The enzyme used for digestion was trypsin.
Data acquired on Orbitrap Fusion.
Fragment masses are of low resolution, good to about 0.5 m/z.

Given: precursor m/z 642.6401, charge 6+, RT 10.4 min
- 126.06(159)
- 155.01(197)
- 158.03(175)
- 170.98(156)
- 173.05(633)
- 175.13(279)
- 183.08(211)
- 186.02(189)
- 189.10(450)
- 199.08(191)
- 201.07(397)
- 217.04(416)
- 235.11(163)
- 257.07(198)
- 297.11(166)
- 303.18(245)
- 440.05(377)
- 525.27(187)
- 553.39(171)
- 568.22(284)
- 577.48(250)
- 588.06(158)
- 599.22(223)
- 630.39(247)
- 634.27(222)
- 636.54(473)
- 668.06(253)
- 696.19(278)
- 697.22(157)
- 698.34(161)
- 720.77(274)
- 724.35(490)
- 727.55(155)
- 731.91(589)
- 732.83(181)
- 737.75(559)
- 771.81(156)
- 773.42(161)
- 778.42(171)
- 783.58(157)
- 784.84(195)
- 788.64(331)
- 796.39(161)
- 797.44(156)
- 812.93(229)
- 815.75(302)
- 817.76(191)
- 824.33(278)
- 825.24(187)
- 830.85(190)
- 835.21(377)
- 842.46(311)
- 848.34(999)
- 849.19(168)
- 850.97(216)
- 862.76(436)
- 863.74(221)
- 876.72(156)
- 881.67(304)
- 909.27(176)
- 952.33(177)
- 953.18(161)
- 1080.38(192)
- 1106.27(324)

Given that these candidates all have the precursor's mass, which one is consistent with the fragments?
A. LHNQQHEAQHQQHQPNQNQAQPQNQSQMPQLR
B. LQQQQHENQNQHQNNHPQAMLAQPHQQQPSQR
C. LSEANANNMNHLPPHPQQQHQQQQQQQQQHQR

Answer: C
The counts of b and y ions that match are 7 for A, 6 for B and 19 for C.

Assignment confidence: very high
Assignments: 175.13 is y1, 303.18 is y2, 440.05 is y3, 568.22 is y4, 696.19 is y5, 824.33 is y6, 952.33 is y7, 1080.38 is y8, 1106.27 is y17^2, 737.75 is y17^3, 783.58 is y18^3, 815.75 is y19^3, 848.34 is y20^3, 201.07 is b2, 881.67 is b23^3, 158.03 is y1-NH3, 183.08 is b2-H2O, 173.05 is a2, 796.39 is b8-H2O or b21^3, 697.22 is y5+i, 825.24 is y6+i